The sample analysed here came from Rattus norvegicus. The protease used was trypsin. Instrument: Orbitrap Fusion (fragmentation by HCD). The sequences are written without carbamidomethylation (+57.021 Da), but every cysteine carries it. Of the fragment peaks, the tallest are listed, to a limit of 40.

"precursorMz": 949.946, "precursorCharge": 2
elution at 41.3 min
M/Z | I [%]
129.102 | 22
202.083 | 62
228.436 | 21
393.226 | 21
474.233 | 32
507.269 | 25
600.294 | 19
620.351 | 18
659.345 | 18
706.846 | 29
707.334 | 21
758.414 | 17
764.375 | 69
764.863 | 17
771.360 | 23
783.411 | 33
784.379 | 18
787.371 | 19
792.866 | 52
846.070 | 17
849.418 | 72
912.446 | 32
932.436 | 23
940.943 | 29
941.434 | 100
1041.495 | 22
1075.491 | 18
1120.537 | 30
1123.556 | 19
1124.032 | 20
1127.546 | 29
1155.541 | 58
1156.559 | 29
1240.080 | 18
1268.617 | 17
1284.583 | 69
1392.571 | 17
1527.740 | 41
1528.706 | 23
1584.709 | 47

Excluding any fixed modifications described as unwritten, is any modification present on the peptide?
None to report.

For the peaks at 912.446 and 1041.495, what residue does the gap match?
The observed gap, 129.049, agrees with the residue mass of glutamate (E), 129.043.

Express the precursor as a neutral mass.
1897.877 Da, the result of (m/z minus 1.00728) times 2.

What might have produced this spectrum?
SNIGDKENEEYLNFAR
Est. probability: 99%
Runners-up: none

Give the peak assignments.
b2 202.08
y3 393.23
y4 507.27
y5 620.35
y11²⁺ 706.85
y6 783.41
y13²⁺ 792.87
y14²⁺ 849.42
y7 912.45
parent-H2O²⁺ 940.94
parent-NH3²⁺ 941.43
y8 1041.50
y9 1155.54
y10 1284.58
y13 1584.71

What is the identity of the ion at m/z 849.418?
m/z 849.418 = y14²⁺; the last 14 residues (IGDKENEEYLNFAR), charge 2+.

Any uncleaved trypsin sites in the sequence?
1; cleavage was missed after K6.